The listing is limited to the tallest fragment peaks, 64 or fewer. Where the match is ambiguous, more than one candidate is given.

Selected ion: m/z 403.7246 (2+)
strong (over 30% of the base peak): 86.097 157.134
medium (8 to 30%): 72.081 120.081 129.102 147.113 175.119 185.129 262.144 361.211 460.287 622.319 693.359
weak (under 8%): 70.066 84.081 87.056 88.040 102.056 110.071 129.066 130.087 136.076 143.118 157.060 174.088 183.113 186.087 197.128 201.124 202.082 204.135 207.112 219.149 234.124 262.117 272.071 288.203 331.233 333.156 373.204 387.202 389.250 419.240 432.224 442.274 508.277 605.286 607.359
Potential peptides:
1) LANFVDK: near certain
Mass error: +1.5 ppm
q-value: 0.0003
Protein match: 4a-hydroxytetrahydrobiopterin dehydratase (A0A7M7Q4K9)
Residues: 456-462
Stretches of unproven order: V5-D6
Marked peaks: 72.08 [immonium V], 84.08 [immonium K-NH3], 86.10 [immonium L/I], 87.06 [immonium N], 88.04 [immonium D], 120.08 [immonium F], 129.10 [y1-H2O], 130.09 [y1-NH3], 147.11 [y1], 157.13 [a2], 185.13 [b2], 186.09 [internal AN], 234.12 [internal NF-CO], 262.12 [internal NF], 333.16 [internal ANF], 361.21 [y3], 432.22 [internal ANFV], 508.28 [y4], 622.32 [y5], 693.36 [y6]

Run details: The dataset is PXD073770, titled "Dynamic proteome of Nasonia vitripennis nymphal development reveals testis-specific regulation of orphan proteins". Material from Nasonia vitripennis was analysed. Protein cleavage by trypsin. The experiment used Q Exactive HF as its mass spectrometer.